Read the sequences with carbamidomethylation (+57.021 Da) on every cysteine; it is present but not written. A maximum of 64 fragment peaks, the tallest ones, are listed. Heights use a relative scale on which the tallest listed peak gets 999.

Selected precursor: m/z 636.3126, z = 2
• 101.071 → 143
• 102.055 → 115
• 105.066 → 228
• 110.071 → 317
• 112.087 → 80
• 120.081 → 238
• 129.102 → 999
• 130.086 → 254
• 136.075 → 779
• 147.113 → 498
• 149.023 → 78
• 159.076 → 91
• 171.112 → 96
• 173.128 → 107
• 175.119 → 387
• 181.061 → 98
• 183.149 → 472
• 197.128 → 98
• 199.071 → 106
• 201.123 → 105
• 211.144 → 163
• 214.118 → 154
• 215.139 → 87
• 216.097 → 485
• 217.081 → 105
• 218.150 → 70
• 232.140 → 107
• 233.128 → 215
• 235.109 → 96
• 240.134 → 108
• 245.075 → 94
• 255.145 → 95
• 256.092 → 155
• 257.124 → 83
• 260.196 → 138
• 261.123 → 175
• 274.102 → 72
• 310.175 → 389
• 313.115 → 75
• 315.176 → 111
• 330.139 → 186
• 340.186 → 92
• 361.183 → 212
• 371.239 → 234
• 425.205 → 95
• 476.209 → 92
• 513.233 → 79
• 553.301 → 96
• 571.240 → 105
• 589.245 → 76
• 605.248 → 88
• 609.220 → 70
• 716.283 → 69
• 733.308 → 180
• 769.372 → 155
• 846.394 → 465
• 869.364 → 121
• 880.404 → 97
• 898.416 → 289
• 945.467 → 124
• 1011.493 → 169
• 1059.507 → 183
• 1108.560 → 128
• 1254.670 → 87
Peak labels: 147.11 [y1 +K], 310.18 [y2 +Y], 425.21 [y3 +D], 553.30 [y4 +K], 769.37 [y6 +SE], 898.42 [y7 +E], 1011.49 [y8 +I], 1108.56 [y9 +P], 261.12 [b2 +YP], 129.10 [y1-H2O], 130.09 [y1-NH3], 880.40 [y7-H2O], 233.13 [a2], 340.19 [internal PIE], 102.06 [imm E], 136.08 [imm Y]
Leading candidate: YPIESEKDYK (99%)
Modifications: none
Formula: C58H86N12O20
Precursor mass error: +2.0 ppm
Bonds covered: 8 of 9
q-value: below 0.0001
Order taken from the database: S5-E6

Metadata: The specimen is from Schistosoma mansoni. For digestion, trypsin was used.